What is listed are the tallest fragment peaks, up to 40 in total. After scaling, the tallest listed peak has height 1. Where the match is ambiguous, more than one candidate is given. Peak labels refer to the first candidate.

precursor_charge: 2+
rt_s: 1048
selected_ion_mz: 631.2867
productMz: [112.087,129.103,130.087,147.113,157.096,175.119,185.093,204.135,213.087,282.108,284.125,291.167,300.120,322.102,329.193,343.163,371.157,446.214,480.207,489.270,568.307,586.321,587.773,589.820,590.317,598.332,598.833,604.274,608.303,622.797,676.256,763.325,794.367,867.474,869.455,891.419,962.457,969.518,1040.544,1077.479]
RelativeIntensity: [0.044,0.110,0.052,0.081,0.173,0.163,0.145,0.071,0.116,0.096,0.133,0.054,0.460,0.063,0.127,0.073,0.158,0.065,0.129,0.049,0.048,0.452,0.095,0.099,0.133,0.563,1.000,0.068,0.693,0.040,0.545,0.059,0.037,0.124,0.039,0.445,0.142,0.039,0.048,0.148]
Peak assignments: 147.113 y1+, 204.135 y2+, 291.167 y3+, 489.270 y5+, 586.321 y6+, 794.367 y8+, 891.419 y9+, 446.214 y9++, 962.457 y10+, 1077.479 y11+, 587.773 y12++, 185.093 b2+, 300.120 b3+, 371.157 b4+, 676.256 b7+, 129.103 y1-H2O+, 130.087 y1-NH3+, 568.307 y6-H2O+, 282.108 b3-H2O+, 157.096 a2+, 343.163 a4+, 213.087 internal-PD, 284.125 internal-PDA
Leading candidate: SPDAPADPPTSGK and a sodium ion in place of a proton (+21.982 Da), position not fixed by the fragments
ID confidence: high

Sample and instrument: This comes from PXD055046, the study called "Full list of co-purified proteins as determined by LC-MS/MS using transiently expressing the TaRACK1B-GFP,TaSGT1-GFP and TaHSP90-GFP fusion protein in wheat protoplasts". Species sampled: Triticum aestivum. The digestion used trypsin. Fragment ions were generated by HCD.